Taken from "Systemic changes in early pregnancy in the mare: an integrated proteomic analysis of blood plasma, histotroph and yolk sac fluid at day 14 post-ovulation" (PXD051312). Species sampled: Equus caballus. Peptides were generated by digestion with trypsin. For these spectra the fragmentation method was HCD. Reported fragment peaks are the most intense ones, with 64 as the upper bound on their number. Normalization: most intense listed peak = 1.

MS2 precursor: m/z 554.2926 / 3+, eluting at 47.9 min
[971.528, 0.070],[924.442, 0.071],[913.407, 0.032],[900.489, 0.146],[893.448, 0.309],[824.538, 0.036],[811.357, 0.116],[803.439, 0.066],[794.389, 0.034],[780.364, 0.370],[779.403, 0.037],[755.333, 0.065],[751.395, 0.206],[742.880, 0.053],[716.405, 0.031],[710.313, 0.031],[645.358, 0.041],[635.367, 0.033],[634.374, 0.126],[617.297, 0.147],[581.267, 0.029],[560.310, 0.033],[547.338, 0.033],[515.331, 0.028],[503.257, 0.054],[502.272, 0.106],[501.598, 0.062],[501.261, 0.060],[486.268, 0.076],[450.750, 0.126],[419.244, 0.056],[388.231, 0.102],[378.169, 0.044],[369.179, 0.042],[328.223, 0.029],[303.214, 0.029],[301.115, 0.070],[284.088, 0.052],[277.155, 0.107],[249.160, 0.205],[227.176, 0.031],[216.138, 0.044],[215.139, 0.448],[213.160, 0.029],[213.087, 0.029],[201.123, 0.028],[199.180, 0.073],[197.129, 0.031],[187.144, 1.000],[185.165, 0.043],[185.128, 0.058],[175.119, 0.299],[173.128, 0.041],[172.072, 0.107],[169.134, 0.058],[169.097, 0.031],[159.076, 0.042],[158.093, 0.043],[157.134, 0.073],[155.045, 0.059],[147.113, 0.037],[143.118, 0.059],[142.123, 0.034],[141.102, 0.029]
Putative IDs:
1. GNEIYIAPSGVQKER	very high
Modifications: none
Molecular formula: C72H117N21O24
Precursor error: -1.2 ppm
Matched intensity: 19%
Bonds covered: 7 of 14
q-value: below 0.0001
Protein's organism: Equus caballus
Fragment matches:
155.045: b2-NH3+
158.093: y1-NH3+
172.072: b2+
175.119: y1+
284.088: b3-NH3+
301.115: b3+
450.750: y8++
486.268: y9++
716.405: y6+
803.439: y7+
900.489: y8+
971.528: y9+